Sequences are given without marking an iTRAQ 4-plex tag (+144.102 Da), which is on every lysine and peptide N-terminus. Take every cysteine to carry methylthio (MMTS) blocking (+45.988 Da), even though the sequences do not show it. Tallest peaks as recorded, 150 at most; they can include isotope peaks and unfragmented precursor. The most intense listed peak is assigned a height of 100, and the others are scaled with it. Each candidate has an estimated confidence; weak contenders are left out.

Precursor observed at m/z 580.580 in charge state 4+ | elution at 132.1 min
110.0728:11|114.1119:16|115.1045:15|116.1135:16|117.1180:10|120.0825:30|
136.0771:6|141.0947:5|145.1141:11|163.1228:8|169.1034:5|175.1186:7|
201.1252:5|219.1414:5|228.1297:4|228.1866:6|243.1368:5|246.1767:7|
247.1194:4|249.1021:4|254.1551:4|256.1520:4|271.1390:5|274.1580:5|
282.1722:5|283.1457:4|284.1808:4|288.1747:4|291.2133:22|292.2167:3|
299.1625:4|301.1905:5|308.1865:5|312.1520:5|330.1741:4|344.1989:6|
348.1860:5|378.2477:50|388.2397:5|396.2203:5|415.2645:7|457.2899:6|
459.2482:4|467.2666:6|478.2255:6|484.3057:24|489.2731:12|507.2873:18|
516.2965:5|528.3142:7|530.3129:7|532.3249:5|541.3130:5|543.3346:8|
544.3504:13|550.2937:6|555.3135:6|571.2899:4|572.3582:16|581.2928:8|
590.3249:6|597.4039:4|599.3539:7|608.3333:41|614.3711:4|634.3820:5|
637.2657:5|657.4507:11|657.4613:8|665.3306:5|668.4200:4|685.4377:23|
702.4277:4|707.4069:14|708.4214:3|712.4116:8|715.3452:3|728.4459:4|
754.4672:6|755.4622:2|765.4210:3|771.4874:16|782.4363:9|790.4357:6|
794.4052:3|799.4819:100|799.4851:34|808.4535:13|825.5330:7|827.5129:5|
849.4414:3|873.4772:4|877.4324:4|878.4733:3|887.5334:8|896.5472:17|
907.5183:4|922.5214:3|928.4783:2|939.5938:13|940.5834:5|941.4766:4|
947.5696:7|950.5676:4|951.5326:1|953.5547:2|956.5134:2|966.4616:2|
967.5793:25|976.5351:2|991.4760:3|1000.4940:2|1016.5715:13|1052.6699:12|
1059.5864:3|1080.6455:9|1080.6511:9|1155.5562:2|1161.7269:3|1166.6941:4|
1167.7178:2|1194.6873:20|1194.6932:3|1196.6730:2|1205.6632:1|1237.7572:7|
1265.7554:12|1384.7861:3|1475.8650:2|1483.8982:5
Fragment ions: 291.21 y1 +K, 378.25 y2 +S, 507.29 y3 +E, 608.33 y4 +T, 707.41 y5 +V, 808.45 y6 +T, 907.52 y7 +V, 712.41 y12++, 572.36 b4, 685.44 b5 +L, 799.49 b6 +N, 896.55 b7 +P, 967.58 b8 +A, 1080.65 b9 +L, 1194.69 b10 +N, 1265.76 b11 +A, 489.27 y3-H2O, 590.32 y4-H2O, 790.44 y6-H2O, 396.22 y6-NH3++, 484.31 b3-NH3, 668.42 b5-NH3, 950.57 b8-NH3, 532.32 b9-NH3++, 657.45 a5, 771.49 a6, 1052.67 a9, 120.08 imm(F), 114.11 reporter, 115.10 reporter, 116.11 reporter, 117.12 reporter, 292.22 y1 M+1
Peptide: RISALNPALNAFVTVTESK
How sure: 0.99
Calculated mass: 2318.3202 Da | Matched intensity: 47% | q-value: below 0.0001 | Precursor neutral mass: 2318.291 Da | Order taken from the database: R1-A4

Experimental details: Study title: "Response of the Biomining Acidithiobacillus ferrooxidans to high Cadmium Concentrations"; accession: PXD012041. The sample was prepared from Acidithiobacillus ferrooxidans ATCC 53993. Sample conditions: strain: ATCC 53993; material: cells; itraq mix: control (114), adapted to 100 mM CdSO4 (115), 60 min shock in 75 mM CdSO4 (116). Digestion enzyme: trypsin. The measurements were made on TripleTOF 5600.